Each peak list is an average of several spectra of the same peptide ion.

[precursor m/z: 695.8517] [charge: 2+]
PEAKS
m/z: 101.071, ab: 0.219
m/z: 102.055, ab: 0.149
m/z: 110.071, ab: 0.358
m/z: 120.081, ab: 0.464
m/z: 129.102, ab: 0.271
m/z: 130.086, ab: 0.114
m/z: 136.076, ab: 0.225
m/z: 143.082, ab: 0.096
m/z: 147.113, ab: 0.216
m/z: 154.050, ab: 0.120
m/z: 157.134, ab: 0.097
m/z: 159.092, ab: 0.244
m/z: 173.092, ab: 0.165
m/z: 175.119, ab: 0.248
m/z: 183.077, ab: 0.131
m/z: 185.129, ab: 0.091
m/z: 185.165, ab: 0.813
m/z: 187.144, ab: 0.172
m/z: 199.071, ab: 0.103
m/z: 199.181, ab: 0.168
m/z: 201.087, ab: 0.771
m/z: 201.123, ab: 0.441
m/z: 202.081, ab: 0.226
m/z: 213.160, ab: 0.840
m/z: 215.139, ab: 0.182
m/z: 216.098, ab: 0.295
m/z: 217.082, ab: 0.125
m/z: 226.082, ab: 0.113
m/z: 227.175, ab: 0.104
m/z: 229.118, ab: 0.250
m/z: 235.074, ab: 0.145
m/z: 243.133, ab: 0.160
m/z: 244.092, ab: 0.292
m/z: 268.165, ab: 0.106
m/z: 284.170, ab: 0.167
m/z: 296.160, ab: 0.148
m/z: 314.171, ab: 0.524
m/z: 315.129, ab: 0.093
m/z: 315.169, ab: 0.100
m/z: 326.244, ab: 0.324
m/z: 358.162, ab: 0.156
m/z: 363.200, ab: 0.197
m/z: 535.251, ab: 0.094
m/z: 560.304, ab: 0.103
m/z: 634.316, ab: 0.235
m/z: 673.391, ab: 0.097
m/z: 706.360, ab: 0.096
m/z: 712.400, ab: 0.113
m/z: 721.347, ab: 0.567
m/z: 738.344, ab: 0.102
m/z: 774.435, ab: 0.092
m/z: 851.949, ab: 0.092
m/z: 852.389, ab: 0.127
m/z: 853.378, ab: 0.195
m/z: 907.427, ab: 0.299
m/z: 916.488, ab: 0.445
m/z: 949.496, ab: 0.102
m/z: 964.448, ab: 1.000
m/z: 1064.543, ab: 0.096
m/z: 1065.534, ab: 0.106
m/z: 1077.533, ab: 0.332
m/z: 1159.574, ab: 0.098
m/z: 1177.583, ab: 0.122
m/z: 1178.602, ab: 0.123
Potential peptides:
* EALLGWSGVDSTR	firm
Modifications: none
Molecular formula: C60H95N17O21
Explained intensity: 34%
Order not fixed by the main ion series: E1-A2, G8-D10, S11-T12
Labelled peaks: 102.055 is a1+ | 159.092 is immonium W | 173.092 is a2+ | 175.119 is y1+ | 183.077 is b2-H2O+ | 201.087 is b2+ | 296.160 is b3-H2O+ | 314.171 is b3+ | 315.169 is b3+ iso1 | 363.200 is y3+ | 634.316 is y6+ | 721.347 is y7+ | 907.427 is y8+ | 964.448 is y9+ | 1077.533 is y10+

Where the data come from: Biological source: Escherichia coli. Fragment ions were generated by HCD.